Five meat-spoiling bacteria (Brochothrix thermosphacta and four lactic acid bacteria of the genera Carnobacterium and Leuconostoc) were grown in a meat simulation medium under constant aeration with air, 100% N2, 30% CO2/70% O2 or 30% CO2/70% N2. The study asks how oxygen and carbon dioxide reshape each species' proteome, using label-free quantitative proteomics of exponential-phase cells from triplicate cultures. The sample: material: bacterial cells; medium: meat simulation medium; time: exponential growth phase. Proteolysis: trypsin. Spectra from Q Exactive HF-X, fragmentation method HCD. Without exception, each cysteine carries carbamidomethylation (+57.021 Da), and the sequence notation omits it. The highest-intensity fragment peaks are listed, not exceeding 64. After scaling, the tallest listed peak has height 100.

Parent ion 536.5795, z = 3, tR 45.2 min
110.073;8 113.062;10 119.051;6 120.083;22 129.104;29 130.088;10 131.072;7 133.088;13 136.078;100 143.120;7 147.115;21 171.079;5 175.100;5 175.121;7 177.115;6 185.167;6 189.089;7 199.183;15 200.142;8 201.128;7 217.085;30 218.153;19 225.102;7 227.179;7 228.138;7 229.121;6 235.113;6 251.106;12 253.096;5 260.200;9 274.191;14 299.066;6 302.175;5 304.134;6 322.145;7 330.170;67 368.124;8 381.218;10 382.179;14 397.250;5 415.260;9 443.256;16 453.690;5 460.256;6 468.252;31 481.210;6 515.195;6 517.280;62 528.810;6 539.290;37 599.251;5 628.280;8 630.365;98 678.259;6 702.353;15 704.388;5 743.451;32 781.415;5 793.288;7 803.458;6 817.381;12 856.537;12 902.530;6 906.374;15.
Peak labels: y1 at 147.12; y2 at 218.15; y3 at 381.22; y4 at 468.25; y5 at 539.29; y6 at 702.35; y7 at 817.38; b2 at 229.12; b4 at 481.21; b5 at 628.28; b7 at 906.37; b7 2+ at 453.69; y1-H2O at 129.10; y1-NH3 at 130.09; y2-H2O at 200.14; a2 at 201.13; int YAS-H2O at 304.13; int YAS at 322.15; int N(+0.98)HD at 368.12; int N(+0.98)HDF at 515.20; imm(H) at 110.07; imm(F) at 120.08; imm(Y) at 136.08
Proposed peptide: LN(+0.98)HDFYDYASYAK, probability 95%
Error: +14.1 ppm; Explained intensity: 41%; Bond coverage: 10 of 12; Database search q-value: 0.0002; Precursor neutral mass: 1606.717 Da; Residues whose order the peaks leave open: L1-N2, H3-D4